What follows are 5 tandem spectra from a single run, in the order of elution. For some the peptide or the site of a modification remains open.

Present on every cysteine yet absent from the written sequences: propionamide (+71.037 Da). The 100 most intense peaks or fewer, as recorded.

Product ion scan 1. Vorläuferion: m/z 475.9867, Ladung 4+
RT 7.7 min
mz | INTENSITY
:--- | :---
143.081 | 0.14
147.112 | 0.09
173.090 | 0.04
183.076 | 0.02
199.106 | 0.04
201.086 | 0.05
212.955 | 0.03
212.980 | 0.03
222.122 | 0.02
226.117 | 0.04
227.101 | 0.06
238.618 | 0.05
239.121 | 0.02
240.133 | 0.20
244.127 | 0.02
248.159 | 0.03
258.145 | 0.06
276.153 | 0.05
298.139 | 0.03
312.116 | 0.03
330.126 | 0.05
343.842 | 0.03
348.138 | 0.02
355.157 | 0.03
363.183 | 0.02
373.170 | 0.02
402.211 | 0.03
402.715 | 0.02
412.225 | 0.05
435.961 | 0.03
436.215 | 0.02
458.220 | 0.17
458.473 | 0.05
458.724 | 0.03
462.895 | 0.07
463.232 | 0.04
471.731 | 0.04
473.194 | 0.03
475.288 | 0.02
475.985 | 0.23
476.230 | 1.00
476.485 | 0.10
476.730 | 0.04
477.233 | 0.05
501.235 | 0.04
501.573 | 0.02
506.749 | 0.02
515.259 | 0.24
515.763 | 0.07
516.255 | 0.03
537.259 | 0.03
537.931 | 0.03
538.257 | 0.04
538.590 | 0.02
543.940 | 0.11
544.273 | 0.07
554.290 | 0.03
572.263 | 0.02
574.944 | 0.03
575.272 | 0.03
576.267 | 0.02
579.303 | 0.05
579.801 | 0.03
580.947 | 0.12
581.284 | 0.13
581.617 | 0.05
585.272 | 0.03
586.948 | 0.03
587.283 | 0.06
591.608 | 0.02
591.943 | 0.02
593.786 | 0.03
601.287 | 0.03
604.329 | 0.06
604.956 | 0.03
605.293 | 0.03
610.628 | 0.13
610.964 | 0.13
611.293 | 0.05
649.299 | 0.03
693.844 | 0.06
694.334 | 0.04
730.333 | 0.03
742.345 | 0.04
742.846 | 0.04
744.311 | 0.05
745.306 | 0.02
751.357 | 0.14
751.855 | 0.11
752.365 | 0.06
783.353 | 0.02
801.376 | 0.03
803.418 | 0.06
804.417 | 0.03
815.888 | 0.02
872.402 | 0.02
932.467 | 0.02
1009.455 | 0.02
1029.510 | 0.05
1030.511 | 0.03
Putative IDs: {"AAEKDGGDKPEAQKP[Oxidation]SEK": "90%"}
Precursor error: +0.2 ppm
Matched intensity: 55%
Protein's organism: Bos taurus
Residues the ladder does not order: G7-D8
Peaks accounted for: 147.112 is y1, 276.153 is y2, 363.183 is y3, 238.618 is y4^2, 604.329 is y5, 803.418 is y7, 402.211 is y7^2, 932.467 is y8, 1029.510 is y9, 515.259 is y9^2, 343.842 is y9^3, 579.303 is y10^2, 693.844 is y13^2, 462.895 is y13^3, 751.357 is y14^2, 501.235 is y14^3, 543.940 is y15^3, 586.948 is y16^3, 610.628 is y17^3, 143.081 is b2, 572.263 is b6, 744.311 is b8, 872.402 is b9, 585.272 is b12^2, 649.299 is b13^2, 258.145 is y2-H2O, 173.090 is y3-H2O^2, 458.220 is y4-H2O, 506.749 is y9-NH3^2, 742.345 is y14-H2O^2, 742.846 is y14-NH3^2, 576.267 is b12-H2O^2, 244.127 is a3, 471.731 is precursor-NH3^4, 475.985 is precursor^4, 183.076 is internal AE-H2O, 199.106 is internal PE-CO, 201.086 is internal AE, 227.101 is internal PE, 298.139 is internal PEA, 312.116 is internal P[Oxidation]SE-H2O, 330.126 is internal P[Oxidation]SE, 355.157 is internal EKD-H2O, 373.170 is internal EKD, 554.290 is internal PEAQK, 239.121 is y4^2 M+1, 402.715 is y7^2 M+1, 463.232 is y13^3 M+1, 501.573 is y14^3 M+1, 515.763 is y9^2 M+1, 544.273 is y15^3 M+1, 579.801 is y10^2 M+1, 587.283 is y16^3 M+1, 610.964 is y17^3 M+1, 611.293 is y17^3 M+2, 751.855 is y14^2 M+1, 804.417 is y7 M+1, 1030.511 is y9 M+1

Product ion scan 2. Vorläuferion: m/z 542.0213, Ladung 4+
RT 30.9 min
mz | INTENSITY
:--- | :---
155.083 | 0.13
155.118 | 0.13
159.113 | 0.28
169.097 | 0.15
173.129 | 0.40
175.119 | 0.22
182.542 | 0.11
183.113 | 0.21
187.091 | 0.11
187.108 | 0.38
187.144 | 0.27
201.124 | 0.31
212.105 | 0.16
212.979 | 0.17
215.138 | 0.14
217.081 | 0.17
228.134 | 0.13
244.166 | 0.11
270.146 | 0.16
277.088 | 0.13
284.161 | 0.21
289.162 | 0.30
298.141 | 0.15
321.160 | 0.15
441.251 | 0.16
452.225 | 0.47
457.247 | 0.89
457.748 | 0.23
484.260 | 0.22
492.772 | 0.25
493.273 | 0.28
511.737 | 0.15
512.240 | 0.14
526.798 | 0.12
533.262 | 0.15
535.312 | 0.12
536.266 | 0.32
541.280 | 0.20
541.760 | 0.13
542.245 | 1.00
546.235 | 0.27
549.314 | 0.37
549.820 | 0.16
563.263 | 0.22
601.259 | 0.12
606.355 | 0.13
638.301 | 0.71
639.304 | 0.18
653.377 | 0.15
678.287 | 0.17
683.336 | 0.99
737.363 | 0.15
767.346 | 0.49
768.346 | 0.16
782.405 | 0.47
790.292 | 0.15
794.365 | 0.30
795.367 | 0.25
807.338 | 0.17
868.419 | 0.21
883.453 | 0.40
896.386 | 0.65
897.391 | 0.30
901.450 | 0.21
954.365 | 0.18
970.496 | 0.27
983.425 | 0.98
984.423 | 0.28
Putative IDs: {"LKKLEEDQIIM[Oxidation]EDQNCK with an M+1 precursor": "90%"}
Matched intensity: 13%
Protein's organism: Bos taurus
Residues the ladder does not order: L1-Q8, Q14-N15, C16-K17
Peaks accounted for: 321.160 is y2, 563.263 is y4, 678.287 is y5, 807.338 is y6, 954.365 is y7, 492.772 is b8^2, 549.314 is b9^2, 546.235 is y4-NH3, 484.260 is b8-NH3^2, 493.273 is b8^2 M+1, 549.820 is b9^2 M+1

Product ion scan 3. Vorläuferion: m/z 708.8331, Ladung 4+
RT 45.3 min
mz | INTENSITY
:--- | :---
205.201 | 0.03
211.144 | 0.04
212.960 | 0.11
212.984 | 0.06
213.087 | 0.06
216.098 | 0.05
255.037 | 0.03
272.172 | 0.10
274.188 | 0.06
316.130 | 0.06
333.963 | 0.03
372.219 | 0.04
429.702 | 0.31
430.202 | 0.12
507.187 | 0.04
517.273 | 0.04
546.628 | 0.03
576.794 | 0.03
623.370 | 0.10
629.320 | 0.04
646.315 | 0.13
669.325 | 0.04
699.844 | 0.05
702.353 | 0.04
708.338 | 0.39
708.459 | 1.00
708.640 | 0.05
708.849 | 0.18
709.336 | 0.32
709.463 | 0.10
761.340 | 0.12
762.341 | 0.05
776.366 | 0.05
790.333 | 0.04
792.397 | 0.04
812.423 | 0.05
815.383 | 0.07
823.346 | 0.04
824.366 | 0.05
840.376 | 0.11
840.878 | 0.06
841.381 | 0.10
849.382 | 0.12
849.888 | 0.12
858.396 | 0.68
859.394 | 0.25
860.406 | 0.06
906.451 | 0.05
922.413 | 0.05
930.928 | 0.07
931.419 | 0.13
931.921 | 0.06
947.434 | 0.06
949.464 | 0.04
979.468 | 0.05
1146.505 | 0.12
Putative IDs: {"KKN[Deamidated]GNYCVLQM[Oxidation]DQSYIPDENEVR with an M+1 precursor": "75%", "KKNGN[Deamidated]YCVLQM[Oxidation]DQSYIPDENEVR with an M+1 precursor": "10%"}
Protein's organism: Bos taurus
Peaks accounted for for the leading candidate: 274.188 is y2, 517.273 is y4, 646.315 is y5, 761.340 is y6, 858.396 is y7, 429.702 is y7^2, 979.468 is b8, 849.382 is b14^2, 840.376 is y7-H2O, 922.413 is b15-NH3^2, 211.144 is internal IP, 213.087 is internal PD, 216.098 is internal QS, 430.202 is y7^2 M+1, 762.341 is y6 M+1, 841.381 is y7-H2O M+1, 849.888 is b14^2 M+1, 859.394 is y7 M+1

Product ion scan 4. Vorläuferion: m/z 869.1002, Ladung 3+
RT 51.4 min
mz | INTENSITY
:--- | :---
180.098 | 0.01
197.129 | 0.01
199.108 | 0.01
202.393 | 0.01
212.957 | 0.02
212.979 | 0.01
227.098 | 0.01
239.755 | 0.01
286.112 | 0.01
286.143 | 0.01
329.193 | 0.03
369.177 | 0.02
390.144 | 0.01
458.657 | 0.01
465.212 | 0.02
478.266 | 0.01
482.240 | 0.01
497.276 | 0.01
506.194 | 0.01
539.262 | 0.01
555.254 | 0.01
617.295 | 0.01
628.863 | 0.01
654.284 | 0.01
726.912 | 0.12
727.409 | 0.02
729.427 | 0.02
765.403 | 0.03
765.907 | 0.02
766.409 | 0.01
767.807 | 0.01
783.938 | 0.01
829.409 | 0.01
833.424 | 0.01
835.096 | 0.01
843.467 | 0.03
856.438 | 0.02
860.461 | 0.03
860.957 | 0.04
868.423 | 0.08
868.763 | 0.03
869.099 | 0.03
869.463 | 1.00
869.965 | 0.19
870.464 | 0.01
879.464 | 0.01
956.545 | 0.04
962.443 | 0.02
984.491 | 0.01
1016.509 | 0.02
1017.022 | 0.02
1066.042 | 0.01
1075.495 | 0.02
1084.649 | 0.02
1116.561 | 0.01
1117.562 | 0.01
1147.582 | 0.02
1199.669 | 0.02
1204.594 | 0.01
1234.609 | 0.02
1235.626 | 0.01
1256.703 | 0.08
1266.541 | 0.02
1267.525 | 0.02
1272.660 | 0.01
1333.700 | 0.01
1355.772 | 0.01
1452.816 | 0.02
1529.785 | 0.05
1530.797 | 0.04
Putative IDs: {"TPCTVTCNIPVVSGKECEEIIR with an M+1 precursor": "90%"}
Matched intensity: 15%
Protein's organism: Bos taurus
Residues the ladder does not order: T1-P2, T6-I9, P10-V11, G14-K15, C17-R22
Peaks accounted for: 833.424 is y6, 962.443 is y7, 1147.582 is y9, 1234.609 is y10, 1333.700 is y11, 1529.785 is y13, 765.403 is y13^2, 1016.509 is y17^2, 1066.042 is y18^2, 1116.561 is y19^2, 199.108 is b2, 1075.495 is b9, 555.254 is b5-H2O, 868.763 is precursor^3, 390.144 is internal TCN, 765.907 is y13^2 M+1, 766.409 is y13^2 M+2, 869.099 is precursor^3 M+1, 1530.797 is y13 M+1

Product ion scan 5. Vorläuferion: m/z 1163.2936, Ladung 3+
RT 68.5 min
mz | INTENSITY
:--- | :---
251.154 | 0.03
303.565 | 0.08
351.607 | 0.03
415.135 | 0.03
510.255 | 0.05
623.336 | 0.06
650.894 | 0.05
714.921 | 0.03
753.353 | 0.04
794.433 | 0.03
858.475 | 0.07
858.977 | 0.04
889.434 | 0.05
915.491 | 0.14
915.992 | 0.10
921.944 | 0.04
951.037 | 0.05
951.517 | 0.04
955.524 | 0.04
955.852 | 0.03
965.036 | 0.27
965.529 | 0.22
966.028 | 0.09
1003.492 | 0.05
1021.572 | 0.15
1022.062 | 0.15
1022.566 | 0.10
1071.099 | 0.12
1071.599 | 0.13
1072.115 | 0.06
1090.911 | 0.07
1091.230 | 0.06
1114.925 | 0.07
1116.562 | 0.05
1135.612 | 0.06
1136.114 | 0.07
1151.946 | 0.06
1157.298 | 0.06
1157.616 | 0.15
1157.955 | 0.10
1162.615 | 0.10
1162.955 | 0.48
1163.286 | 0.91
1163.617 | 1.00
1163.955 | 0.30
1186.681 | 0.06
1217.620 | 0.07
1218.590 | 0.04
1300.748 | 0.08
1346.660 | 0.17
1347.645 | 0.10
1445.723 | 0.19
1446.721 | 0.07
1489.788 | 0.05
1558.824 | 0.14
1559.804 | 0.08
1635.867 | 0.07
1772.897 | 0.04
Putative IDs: {"VKLERPVIHIDQTGENVLVETLNHELYEAK with an M+1 precursor": "90%"}
Matched intensity: 70%
Protein's organism: Bos taurus
Residues the ladder does not order: V1-D11, T13-E15, H24-E25, Y27-K30
Peaks accounted for: 510.255 is y4, 623.336 is y5, 889.434 is y7, 1003.492 is y8, 1116.562 is y9, 1217.620 is y10, 1346.660 is y11, 1445.723 is y12, 1558.824 is y13, 1300.748 is b11, 650.894 is b11^2, 714.921 is b12^2, 858.475 is b15^2, 915.491 is b16^2, 965.036 is b17^2, 1021.572 is b18^2, 1071.099 is b19^2, 1135.612 is b20^2, 1157.298 is precursor-NH3^3, 1162.955 is precursor^3, 858.977 is b15^2 M+1, 915.992 is b16^2 M+1, 1071.599 is b19^2 M+1, 1136.114 is b20^2 M+1, 1163.286 is precursor^3 M+1, 1163.617 is precursor^3 M+2, 1163.955 is precursor^3 M+3, 1446.721 is y12 M+1

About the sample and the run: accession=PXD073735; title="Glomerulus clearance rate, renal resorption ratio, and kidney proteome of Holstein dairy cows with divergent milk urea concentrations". The sample comes from Bos taurus. Experimental condition: strain: German Holstein; material: kidney cortex and medulla; medium: total mixed ration, 15% crude protein. Proteins were subjected to digestion with trypsin. Tandem mass spectra were obtained on Q Exactive HF.